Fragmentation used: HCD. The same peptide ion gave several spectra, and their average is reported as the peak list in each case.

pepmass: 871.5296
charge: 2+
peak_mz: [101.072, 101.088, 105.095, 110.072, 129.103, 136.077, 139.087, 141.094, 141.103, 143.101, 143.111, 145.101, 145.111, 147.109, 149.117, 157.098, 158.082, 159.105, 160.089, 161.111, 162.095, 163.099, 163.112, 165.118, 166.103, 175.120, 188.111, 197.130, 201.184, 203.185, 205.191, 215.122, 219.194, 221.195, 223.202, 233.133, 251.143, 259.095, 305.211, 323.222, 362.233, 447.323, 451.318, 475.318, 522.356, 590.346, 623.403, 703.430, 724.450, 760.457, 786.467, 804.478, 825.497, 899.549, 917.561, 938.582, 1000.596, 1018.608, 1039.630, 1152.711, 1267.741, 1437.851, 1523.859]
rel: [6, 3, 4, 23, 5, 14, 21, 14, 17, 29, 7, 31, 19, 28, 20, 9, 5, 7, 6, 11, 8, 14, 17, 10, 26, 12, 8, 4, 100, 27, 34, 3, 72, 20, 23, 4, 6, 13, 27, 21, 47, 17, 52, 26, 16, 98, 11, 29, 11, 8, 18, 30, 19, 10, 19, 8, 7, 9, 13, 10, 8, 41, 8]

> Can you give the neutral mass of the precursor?
1741.045 Da, from (m/z − 1.00728) × 2.

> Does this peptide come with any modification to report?
Yes, an iTRAQ 8-plex tag on the N-terminus and an iTRAQ 8-plex tag on K11.

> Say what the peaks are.
451.318 y1
522.356 y2
623.403 y3
724.450 y4
825.497 y5
938.582 y6
1039.630 y7
1152.711 y8
1267.741 y9
362.233 b1
475.318 b2
590.346 b3
703.430 b4
804.478 b5
917.561 b6
1018.608 b7
786.467 b5-H2O
899.549 b6-H2O
1000.596 b7-H2O
447.323 a2
305.211 intact tag

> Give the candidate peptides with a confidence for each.
* [iTRAQ8plex]-GLDITITTTAK[iTRAQ8plex] (99%)

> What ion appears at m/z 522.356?
The peak at m/z 522.356 is assigned to y2, which represents the last 2 residues (AK), charge 1+.

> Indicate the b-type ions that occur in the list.
b1, b2, b3, b4, b5, b6 and b7.